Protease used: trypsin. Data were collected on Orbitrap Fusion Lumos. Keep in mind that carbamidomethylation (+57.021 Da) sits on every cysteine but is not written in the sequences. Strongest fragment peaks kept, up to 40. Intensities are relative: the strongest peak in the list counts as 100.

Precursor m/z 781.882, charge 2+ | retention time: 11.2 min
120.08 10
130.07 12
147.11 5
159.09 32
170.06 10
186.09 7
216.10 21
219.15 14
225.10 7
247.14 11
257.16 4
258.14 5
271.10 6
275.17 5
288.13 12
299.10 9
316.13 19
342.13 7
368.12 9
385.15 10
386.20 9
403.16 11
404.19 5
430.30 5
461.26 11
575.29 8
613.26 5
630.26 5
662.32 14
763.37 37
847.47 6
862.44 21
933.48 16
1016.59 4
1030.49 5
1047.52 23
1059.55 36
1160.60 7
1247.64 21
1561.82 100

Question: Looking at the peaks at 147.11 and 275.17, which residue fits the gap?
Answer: For a gap of 128.06, the match is glutamine (Q), with residue mass 128.06.

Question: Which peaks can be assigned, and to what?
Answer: y6 763.37; imm. W 159.09; y9 1047.52; y7 862.44; y11 1247.64; b2 316.13; y8 933.48; y5 662.32; a2 288.13; b3 403.16; b3-H2O 385.15; internal SLNA 386.20; y4 575.29; internal NA 186.09; y10 1160.60; y2 275.17; y9-NH3 1030.49; y1 147.11; y2-NH3 258.14; b5-NH3 613.26; y2-H2O 257.16

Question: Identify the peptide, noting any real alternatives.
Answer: WESLNAVTSNWQK (almost certain, 99%)

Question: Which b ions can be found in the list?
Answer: b2 and b3.

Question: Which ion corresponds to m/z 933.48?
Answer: Ion y8 is the peak at m/z 933.48: the last 8 residues (AVTSNWQK), charge 1+.

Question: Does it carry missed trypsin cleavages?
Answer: Missed sites: 0.

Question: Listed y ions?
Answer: y1, y2, y4, y5, y6, y7, y8, y9, y10 and y11.